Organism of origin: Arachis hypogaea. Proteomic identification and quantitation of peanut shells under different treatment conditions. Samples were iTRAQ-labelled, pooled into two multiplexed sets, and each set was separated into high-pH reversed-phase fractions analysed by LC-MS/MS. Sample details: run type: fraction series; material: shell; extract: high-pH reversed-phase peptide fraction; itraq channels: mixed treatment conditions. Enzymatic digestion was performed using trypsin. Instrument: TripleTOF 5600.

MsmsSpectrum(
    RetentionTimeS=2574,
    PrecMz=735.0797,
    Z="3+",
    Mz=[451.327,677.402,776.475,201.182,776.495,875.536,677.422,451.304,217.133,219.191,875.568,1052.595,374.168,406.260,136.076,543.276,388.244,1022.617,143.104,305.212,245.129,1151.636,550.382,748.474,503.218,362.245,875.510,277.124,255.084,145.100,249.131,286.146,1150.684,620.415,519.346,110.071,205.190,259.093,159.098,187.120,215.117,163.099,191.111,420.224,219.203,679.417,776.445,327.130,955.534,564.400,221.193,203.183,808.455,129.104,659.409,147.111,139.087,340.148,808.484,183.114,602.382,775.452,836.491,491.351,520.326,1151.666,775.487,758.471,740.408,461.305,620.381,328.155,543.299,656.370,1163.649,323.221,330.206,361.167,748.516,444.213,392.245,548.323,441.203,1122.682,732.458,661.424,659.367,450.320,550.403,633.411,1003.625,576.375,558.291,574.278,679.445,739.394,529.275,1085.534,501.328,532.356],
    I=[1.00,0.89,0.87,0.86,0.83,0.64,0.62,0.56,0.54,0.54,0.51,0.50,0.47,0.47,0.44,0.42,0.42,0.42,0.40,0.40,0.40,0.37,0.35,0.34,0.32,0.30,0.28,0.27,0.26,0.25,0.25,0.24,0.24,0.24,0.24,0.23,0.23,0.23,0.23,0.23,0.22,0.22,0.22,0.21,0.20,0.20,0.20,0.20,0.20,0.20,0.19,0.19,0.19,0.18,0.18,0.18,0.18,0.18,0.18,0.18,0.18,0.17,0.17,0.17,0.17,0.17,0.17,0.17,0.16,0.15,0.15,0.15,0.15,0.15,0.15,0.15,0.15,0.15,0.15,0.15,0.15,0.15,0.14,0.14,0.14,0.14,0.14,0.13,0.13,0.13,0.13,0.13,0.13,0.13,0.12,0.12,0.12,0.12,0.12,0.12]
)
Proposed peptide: [iTRAQ8plex]-TITGVVFEPFEEVK[iTRAQ8plex] [0.50] / [iTRAQ8plex]-TLTGVVFEPFEEVK[iTRAQ8plex] [0.50]
Mass alone cannot separate the I and L versions.
Measured neutral mass: 2202.217 Da
Fragment matches, taking the likeliest candidate: 305.212 tag ion, 374.168 int FEP, 406.260 b1, 451.327 y1, 491.351 a2, 501.328 b2-H2O, 519.346 b2, 550.382 y2, 602.382 b3-H2O, 620.381 b3, 659.409 b4-H2O, 661.424 y3-H2O, 677.422 b4, 679.417 y3, 758.471 b5-H2O, 776.475 b5, 808.484 y4, 875.536 b6, 955.534 y5, 1022.617 b7, 1052.595 y6, 1151.666 b8